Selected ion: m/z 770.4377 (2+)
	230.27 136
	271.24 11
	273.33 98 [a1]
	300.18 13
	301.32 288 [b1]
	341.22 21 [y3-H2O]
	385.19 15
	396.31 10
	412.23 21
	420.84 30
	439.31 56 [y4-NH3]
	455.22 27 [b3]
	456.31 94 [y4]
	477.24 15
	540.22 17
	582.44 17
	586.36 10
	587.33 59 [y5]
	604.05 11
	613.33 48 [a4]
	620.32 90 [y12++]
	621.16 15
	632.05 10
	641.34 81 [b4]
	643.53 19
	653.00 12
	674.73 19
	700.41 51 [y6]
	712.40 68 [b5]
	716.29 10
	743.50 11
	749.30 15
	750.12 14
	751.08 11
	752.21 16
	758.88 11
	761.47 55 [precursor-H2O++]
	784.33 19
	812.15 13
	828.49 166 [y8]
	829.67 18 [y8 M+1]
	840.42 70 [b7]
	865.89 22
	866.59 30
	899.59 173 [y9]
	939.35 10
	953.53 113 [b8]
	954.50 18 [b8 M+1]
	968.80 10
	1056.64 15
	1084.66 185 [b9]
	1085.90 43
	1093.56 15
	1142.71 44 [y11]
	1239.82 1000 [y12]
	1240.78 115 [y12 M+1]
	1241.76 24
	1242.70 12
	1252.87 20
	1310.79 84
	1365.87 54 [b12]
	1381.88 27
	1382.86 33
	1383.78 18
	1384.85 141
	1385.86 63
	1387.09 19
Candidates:
1. [+229.1629]-APGWAGALMPALR (99%)
Formula: C68[13C]4H115N18[15N]O16S
Theoretical neutral mass: 1538.8594 Da
Precursor error: +0.9 ppm
Explained intensity: 73%
Cleavages seen: 9 of 12
Measured neutral mass: 1538.861 Da

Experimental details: Sample species: Paratrimastix pyriformis. Proteins were subjected to digestion with trypsin. Peptides were fragmented with CID and the spectra were recorded on Orbitrap Fusion. Fragment tolerance: 0.5 m/z.